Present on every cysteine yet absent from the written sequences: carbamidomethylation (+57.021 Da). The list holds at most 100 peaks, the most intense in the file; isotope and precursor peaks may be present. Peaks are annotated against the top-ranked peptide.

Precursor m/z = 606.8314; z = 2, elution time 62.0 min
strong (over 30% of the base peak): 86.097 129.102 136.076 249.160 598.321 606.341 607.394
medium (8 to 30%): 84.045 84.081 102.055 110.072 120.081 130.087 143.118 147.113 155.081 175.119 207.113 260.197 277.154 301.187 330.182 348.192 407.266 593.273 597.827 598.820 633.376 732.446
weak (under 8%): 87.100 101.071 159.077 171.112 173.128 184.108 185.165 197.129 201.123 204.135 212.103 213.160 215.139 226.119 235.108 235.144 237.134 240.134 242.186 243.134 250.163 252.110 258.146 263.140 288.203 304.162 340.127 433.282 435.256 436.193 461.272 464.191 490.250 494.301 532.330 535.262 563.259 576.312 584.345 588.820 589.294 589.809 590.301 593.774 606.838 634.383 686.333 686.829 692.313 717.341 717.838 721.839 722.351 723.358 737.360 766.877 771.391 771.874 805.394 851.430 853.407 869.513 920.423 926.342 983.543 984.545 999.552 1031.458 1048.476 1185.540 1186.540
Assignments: 84.05 [imm. Q-NH3]; 86.10 [imm. L/I]; 87.10 [imm. L/I isotope]; 101.07 [a1]; 110.07 [imm. H]; 175.12 [y1]; 212.10 [b2-H2O]; 288.20 [y2]; 435.26 [y7++]; 464.19 [b4-NH3]; 532.33 [y4]; 563.26 [b5-NH3]; 597.83 [precursor-H2O++]; 598.32 [precursor-NH3++]; 598.82 [precursor-NH3++ isotope]; 633.38 [y5]; 634.38 [y5 isotope]; 732.45 [y6]; 869.51 [y7]; 983.54 [y8]; 984.55 [y8 isotope]
Peptide call: QTNHVTMLLR (secure)
Mods: none
Precursor mass error: +3.1 ppm
Backbone bonds with an ion: 7 of 9
From protein: Ribosome quality control complex subunit NEMF (NEMF, O60524)
Location: 402-411
Cleavage: one end was not made by the enzyme

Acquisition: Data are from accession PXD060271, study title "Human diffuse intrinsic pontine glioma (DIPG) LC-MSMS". Sample source (organism): Homo sapiens. The study examines how H3.3K27M oncohistones drive CREB5/ID1 expression to sustain stem-like states in diffuse intrinsic pontine glioma (DIPG) cells, and how CREB5 works with the chromatin remodeler BRG1. This dataset is an anti-Flag immunoprecipitation mass spectrometry experiment in DIPG cells, comparing a Flag-tagged bait with an empty vector control. Digestion of the proteins employed trypsin. Fragmentation: HCD; instrument: Q Exactive HF.